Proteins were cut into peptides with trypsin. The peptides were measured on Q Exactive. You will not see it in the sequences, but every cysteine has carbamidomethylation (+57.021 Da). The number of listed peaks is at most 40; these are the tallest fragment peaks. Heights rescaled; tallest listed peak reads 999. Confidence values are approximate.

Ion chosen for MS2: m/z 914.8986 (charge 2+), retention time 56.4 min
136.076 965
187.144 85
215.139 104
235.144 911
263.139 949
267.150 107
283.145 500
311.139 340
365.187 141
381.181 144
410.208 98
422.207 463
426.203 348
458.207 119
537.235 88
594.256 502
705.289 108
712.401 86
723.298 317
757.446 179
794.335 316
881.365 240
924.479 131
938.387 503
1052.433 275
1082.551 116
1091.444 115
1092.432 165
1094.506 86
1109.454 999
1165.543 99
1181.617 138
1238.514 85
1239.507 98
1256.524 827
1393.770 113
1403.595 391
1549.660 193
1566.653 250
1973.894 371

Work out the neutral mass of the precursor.
It is 1827.783 Da, since (m/z − 1.00728) × 2 gives that value.

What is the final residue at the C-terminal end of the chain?
It is lysine (K).

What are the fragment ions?
immonium Y	136.08
a2	235.14
b2	263.14
int. YF-CO	283.15
int. YF	311.14
y3	365.19
int. VYF	410.21
y4	422.21
b3	426.20
int. YFF	458.21
y5	537.24
y6	594.26
y7-H2O	705.29
y7	723.30
y8	794.34
y9	881.37
y10	938.39
y11	1052.43
y12-H2O	1091.44
y12-NH3	1092.43
y12	1109.45
y13-H2O	1238.51
y13-NH3	1239.51
y13	1256.52
y14	1403.60
y15	1566.65

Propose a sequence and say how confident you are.
- YVYFFGNGSAEGDGSMK - 99%

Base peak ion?
At m/z 1109.454 the ion is y12, which denotes the last 12 residues (GNGSAEGDGSMK), charge 1+.

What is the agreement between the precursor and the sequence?
The mass error is +2.9 ppm, as the calculated m/z is 914.8960.

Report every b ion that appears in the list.
b2 and b3.